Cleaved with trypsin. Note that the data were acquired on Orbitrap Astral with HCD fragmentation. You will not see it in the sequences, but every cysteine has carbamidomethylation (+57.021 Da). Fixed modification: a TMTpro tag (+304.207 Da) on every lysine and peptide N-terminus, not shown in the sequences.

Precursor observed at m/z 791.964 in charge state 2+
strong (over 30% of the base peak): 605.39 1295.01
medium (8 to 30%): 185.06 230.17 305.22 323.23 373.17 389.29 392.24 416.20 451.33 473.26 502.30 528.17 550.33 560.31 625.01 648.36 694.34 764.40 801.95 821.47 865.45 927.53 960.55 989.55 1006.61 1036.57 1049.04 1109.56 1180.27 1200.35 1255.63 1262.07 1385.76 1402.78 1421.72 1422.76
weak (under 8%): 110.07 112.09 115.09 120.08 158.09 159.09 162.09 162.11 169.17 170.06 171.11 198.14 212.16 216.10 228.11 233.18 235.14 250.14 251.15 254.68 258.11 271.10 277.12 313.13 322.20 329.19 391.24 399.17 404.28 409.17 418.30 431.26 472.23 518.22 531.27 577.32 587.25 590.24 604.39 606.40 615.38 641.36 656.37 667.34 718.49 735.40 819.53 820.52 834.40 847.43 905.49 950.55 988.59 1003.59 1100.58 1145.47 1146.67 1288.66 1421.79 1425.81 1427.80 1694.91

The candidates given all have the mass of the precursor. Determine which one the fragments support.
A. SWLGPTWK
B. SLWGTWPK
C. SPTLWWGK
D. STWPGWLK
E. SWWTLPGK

SWWTLPGK, candidate E. Matched b and y ions by option: 2 for A, 2 for B, 2 for C, 2 for D and 7 for E.

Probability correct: 90%
Interpreted peaks: y1 at 451.33; y3 at 605.39; y4 at 718.49; y5 at 819.53; b1 at 392.24; b3 at 764.40; b4 at 865.45; y6-NH3 at 988.59; b2-H2O at 560.31; b4-H2O at 847.43; a2 at 550.33; immonium W at 159.09; tag ion at 305.22